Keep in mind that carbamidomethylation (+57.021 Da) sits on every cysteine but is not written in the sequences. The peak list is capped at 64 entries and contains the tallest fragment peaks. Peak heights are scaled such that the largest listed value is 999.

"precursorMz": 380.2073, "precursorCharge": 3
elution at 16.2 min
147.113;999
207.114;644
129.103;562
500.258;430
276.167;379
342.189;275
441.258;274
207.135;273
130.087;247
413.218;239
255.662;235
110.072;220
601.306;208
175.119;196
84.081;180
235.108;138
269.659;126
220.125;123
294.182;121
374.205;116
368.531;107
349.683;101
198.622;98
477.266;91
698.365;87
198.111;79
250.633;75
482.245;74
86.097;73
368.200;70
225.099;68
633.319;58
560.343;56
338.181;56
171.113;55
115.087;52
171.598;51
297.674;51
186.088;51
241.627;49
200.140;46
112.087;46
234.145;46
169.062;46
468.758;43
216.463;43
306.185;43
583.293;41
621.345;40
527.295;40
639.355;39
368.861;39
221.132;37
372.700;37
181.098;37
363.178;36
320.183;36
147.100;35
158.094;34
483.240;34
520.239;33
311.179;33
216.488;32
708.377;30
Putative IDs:
1) GQRVPTSHTR - 99%
PTMs: none
Chemical formula: C46H79N19O15
Calculated mass: 1137.6003 Da
Error: -0.2 ppm
Intensity explained: 48%
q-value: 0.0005
Source protein: Glyceraldehyde-3-phosphate dehydrogenase (GAP, D7FSU9)
Peak annotations: 110.072 Imm-H, 112.087 Imm-R-NH3, 158.094 a2, 169.062 b2-NH3, 171.598 b3^2, 175.119 y1, 186.088 b2, 198.111 y3-H2O^2, 207.114 y3^2, 221.132 b4^2, 225.099 int. SH, 241.627 y4-H2O^2, 250.633 y4^2, 269.659 b5^2, 276.167 y2, 311.179 b6-H2O^2, 320.183 b6^2, 342.189 b3, 349.683 y6^2, 374.205 precursor-H2O^3, 441.258 b4, 468.758 y8-NH3^2, 477.266 y8^2, 482.245 y4-H2O, 500.258 y4, 583.293 y5-H2O, 601.306 y5, 621.345 b6-H2O, 639.355 b6, 698.365 y6, 708.377 b7-H2O

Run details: Taxonomy: Ectocarpus siliculosus. Experimental condition: strain: Ec32; material: histones from isolated nuclei; extract: acid-extracted histones, SDS-PAGE gel band, protease digest. The digest was prepared with trypsin. Instrument = Q Exactive HF-X; fragmentation = HCD.